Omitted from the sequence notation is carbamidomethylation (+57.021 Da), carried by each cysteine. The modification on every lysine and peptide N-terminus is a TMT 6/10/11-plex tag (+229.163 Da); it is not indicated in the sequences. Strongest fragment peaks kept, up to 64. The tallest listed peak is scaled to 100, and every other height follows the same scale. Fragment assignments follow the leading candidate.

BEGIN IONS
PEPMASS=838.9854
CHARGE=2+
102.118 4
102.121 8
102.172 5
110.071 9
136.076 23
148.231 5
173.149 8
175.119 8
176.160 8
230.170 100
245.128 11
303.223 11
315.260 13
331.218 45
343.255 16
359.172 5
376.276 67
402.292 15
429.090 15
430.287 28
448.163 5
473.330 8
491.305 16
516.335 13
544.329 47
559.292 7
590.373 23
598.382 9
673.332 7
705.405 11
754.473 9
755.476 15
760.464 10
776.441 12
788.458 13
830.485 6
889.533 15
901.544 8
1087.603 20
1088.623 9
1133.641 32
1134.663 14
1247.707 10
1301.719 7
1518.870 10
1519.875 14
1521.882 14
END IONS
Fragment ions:
376.276: y1
491.305: y2
590.373: y3
705.405: y4
776.441: y5
889.533: y6
1133.641: y8
1247.707: y9
331.218: b1
430.287: b2
544.329: b3
788.458: b5
901.544: b6
1087.603: b8
1301.719: b10
303.223: a1
402.292: a2
516.335: a3
760.464: a5
830.485: parent-NH3++
245.128: int. PF
359.172: int. NPF
230.170: tag ion
Best hit: TVNPFLADVDK (prob. 99%)
Formula: C71[13C]8H127N15[15N]2O22 | Precursor error: +0.7 ppm | Backbone bonds with an ion: 9 of 10 | Taxon: Rattus norvegicus | Neutral mass: 1675.956 Da

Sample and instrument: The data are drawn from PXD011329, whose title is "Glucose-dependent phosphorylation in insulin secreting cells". The material is from Rattus norvegicus. Sample details: strain: INS-1E; material: cell lysate; medium: Krebs-Ringer bicarbonate HEPES buffer; multiplexed conditions: high glucose 16.7 mM and low glucose 2.5 mM at 5, 30 and 60 min. Cleavage enzyme: trypsin. MS instrument: LTQ Orbitrap Elite.